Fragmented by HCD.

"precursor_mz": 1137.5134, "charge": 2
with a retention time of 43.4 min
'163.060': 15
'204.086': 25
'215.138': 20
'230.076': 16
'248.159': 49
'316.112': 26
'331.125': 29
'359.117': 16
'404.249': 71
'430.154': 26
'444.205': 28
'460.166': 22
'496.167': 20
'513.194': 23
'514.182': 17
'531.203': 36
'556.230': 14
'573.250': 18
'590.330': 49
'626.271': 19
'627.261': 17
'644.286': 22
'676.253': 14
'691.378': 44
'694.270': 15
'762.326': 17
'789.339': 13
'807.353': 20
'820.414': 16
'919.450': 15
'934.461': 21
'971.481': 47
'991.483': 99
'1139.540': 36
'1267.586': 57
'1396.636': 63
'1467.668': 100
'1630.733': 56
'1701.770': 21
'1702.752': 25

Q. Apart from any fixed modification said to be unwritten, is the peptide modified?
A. None to report.

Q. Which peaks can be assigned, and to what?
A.
y2+ +TK 248.159
y4+ +GV 404.249
y5+ +W 590.330
y6+ +T 691.378
y7+ +E 820.414
y8+ +N 934.461
y9+ +G 991.483
y11+ +EF 1267.586
y12+ +E 1396.636
y13+ +A 1467.668
y14+ +Y 1630.733
y15+ +A 1701.770
b2+ +IT 215.138
b4+ +ND 444.205
b5+ +E 573.250
b6+ +A 644.286
b7+ +Y 807.353
b6-H2O+ 626.271
b6-NH3+ 627.261
b7-H2O+ 789.339
ND internal 230.076
DEA internal 316.112
TND internal 331.125
NDE internal 359.117
NDEA internal 430.154
TNDE internal 460.166

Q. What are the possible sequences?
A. ITNDEAYAEEFGNETWGVTK, very high

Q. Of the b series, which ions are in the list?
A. b2, b4, b5, b6 and b7.